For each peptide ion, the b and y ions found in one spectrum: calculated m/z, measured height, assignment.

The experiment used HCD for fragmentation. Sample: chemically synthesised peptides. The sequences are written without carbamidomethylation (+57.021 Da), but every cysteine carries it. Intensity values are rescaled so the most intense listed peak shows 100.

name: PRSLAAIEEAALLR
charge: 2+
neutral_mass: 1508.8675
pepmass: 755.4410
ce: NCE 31
mass/charge;rel. int. [%];ion
1335.763;37;b13
1256.721;62;y12
1222.679;25;b12
1169.689;15;y11
1109.595;36;b11
1056.605;26;y10
1038.558;12;b10
985.568;34;y9
967.521;32;b9
914.531;24;y8
838.478;28;b8
801.446;27;y7
709.436;9;b7
706.915;19;y13++
672.404;32;y6
611.843;9;b12++
596.352;9;b6
555.301;31;b11++
543.361;46;y5
525.314;8;b5
519.783;34;b10++
484.264;21;b9++
472.324;5;y4
454.277;4;b4
419.743;4;b8++
401.287;7;y3
341.193;12;b3
288.203;7;y2
254.161;59;b2
175.119;100;y1

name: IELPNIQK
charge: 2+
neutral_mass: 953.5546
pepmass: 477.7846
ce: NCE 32
mass/charge;rel. int. [%];ion
841.478;24;y7
712.435;61;y6
599.351;100;y5
567.314;7;b5
502.298;9;y4
388.255;11;y3
356.721;4;y6++
356.218;2;b3
300.179;10;y5++
275.171;12;y2
243.134;86;b2
147.113;4;y1

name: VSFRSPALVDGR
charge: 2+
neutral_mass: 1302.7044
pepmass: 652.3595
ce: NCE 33
mass/charge;rel. int. [%];ion
1129.600;4;b11
1072.579;63;b10
957.552;6;b9
858.483;9;b8
814.442;16;y8
745.399;4;b7
727.410;18;y7
630.357;2;y6
602.825;1;y11++
577.309;4;b5
559.320;4;y5
490.277;9;b4
485.775;1;y9++
446.236;3;y4
347.167;3;y3
232.140;100;y2
187.108;2;b2
175.119;9;y1

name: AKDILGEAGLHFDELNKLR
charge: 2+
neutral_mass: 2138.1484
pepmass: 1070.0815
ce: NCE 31
mass/charge;rel. int. [%];ion
1965.044;3;b18
1711.913;36;y15
1609.822;5;b15
1598.828;96;y14
1541.807;21;y13
1496.738;4;b14
1412.765;68;y12
1367.695;17;b13
1341.727;79;y11
1284.706;20;y10
1252.668;8;b12
1171.622;100;y9
1105.600;25;b11
1034.563;76;y8
970.515;39;y17++
968.541;24;b10
926.484;3;b17++
913.002;53;y16++
887.495;36;y7
856.460;41;y15++
855.457;12;b9
799.918;31;y14++
798.436;21;b8
772.468;72;y6
771.407;8;y13++
727.398;23;b7
706.886;14;y12++
684.351;6;b13++
671.367;7;y11++
643.425;26;y5
598.356;9;b6
586.315;12;y9++
541.334;30;b5
530.341;18;y4
428.250;53;b4
416.298;17;y3
315.166;60;b3
288.203;20;y2
200.139;27;b2
175.119;45;y1

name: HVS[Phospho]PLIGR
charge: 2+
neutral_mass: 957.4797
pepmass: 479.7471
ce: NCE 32
mass/charge;rel. int. [%];ion
821.428;3;y7
722.360;11;y6
614.270;3;b5
555.361;100;y5
458.309;3;y4
404.133;6;b3
345.224;9;y3
237.135;75;b2
232.140;15;y2
175.119;28;y1